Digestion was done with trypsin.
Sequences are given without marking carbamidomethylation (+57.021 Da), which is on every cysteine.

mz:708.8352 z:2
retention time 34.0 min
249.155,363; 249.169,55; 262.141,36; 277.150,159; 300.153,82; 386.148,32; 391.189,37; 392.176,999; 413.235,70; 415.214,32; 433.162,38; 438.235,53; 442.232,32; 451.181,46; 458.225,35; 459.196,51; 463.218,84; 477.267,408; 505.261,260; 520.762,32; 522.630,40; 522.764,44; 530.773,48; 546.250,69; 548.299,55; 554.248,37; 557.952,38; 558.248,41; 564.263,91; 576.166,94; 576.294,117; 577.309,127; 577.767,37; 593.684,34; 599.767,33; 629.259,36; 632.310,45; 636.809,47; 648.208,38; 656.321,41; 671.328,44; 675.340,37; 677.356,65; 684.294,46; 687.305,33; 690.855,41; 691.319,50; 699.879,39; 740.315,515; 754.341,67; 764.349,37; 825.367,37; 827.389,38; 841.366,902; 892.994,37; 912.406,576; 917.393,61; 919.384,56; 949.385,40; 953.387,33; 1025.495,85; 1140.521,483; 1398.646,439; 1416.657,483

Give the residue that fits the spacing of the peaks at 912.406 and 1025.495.
The spacing comes out at 113.089. That corresponds to leucine or isoleucine (L/I), residue mass 113.084.

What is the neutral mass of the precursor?
1415.656 Da, i.e. (m/z − 1.00728) × 2.

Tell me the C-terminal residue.
That is arginine (R).

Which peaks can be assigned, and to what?
* 391.189 = y3
* 554.248 = y4
* 740.315 = y6
* 841.366 = y7
* 912.406 = y8
* 1025.495 = y9
* 1140.521 = y10
* 277.150 = b2
* 392.176 = b3
* 505.261 = b4
* 576.294 = b5
* 677.356 = b6
* 249.155 = a2
* 477.267 = a4
* 548.299 = a5
* 1416.657 = precursor
* 300.153 = int. DIA
* 413.235 = int. IDIA
* 451.181 = int. TGEY

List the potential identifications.
YIDIATGEYESR - secure

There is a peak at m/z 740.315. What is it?
That peak, m/z 740.315, is y6: the last 6 residues (GEYESR), charge 1+.

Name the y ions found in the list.
y3, y4, y6, y7, y8, y9 and y10.

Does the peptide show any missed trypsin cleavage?
None present.